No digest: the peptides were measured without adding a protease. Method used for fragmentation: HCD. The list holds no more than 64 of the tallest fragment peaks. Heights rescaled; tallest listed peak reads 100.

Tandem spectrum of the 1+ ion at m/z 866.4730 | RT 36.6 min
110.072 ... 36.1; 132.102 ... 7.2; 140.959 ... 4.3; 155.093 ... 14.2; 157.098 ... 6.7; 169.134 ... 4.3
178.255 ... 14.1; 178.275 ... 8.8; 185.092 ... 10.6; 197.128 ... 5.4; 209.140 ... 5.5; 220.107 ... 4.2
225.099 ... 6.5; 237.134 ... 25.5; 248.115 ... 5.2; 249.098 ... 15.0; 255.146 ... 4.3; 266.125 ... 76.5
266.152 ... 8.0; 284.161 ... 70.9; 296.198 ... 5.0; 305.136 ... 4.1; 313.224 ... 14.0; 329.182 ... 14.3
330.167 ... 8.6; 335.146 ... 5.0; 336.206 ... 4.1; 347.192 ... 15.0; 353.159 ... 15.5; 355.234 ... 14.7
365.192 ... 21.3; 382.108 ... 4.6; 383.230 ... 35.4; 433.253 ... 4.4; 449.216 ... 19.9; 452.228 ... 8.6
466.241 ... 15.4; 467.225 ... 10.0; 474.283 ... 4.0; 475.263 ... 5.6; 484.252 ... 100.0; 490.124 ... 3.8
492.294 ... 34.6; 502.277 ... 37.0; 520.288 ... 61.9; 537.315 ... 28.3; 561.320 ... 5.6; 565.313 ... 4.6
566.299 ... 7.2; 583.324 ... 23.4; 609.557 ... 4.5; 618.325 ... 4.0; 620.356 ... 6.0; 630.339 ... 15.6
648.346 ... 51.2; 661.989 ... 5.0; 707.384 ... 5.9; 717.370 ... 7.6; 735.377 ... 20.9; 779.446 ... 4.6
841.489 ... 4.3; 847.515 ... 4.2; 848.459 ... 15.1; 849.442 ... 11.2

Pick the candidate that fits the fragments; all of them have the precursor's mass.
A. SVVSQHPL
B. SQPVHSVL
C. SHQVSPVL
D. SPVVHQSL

Choose D, SPVVHQSL.

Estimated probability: 0.99
Marked peaks: 110.072 imm H, 132.102 y1, 157.098 a2, 169.134 internal PV-28, 185.092 b2, 197.128 internal PV, 209.140 internal VH-28, 237.134 internal VH, 266.125 internal HQ, 284.161 b3, 296.198 internal PVV, 329.182 y3-18, 335.146 internal HQS-18, 336.206 internal VVH, 347.192 y3, 353.159 internal HQS, 355.234 a4, 365.192 internal VHQ, 383.230 b4, 433.253 internal PVVH, 452.228 internal VHQS, 466.241 y4-18, 467.225 y4-17, 484.252 y4, 492.294 a5, 502.277 b5-18, 520.288 b5, 565.313 y5-18, 566.299 y5-17, 583.324 y5, 620.356 a6, 630.339 b6-18, 648.346 b6, 707.384 a7, 717.370 b7-18, 735.377 b7, 779.446 y7, 848.459 p-18, 849.442 p-17